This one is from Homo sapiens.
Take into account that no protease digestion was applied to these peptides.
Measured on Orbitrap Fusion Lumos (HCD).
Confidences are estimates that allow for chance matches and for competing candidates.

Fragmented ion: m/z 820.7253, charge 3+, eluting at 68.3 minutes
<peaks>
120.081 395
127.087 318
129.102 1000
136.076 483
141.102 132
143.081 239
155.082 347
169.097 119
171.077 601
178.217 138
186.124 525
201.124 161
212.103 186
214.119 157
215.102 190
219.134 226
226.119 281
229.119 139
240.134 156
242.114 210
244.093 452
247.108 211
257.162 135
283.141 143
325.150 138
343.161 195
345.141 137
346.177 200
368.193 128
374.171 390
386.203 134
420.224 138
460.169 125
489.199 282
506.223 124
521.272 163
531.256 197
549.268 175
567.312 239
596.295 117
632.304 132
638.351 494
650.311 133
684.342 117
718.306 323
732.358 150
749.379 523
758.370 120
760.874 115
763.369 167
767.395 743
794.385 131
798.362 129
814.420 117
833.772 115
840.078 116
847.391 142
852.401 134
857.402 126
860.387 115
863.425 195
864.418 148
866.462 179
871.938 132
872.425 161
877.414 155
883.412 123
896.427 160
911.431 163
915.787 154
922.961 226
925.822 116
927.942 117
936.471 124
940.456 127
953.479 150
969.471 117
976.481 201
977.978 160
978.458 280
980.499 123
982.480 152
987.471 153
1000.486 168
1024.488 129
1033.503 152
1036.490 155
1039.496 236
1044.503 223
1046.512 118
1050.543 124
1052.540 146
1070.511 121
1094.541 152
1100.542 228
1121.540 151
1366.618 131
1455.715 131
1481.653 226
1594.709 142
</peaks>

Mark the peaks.
219.134,y2 +TV
567.312,y5 +GKY
638.351,y6 +A
767.395,y7 +E
866.462,y8 +V
980.499,y9 +N
1094.541,y10 +N
814.420,y14++
871.938,y15++ +D
374.171,b3 +(pyro)-QYV
489.199,b4 +D
718.306,b6 +QT
1366.618,b11
1594.709,b13 +NN
847.391,b14++ +V
201.124,y2-H2O
749.379,y7-H2O
863.425,y15-NH3++
977.978,y17-NH3++
247.108,a2
346.177,a3
257.162,AGK internal
343.161,VDQ internal
345.141,DQT internal
386.203,EAGK internal
420.224,AGKY internal
460.169,DQTD internal
506.223,YVDQ internal
136.076,Imm-Y

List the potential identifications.
- (pyro)-QYVDQTDLEKYNNVEAGKYTV (99%)

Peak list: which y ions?
y2, y5, y6, y7, y8, y9, y10, y14 and y15.

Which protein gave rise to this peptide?
Hydroxymethylglutaryl-CoA synthase, mitochondrial (HMGCS2, P54868), residues 66 to 86.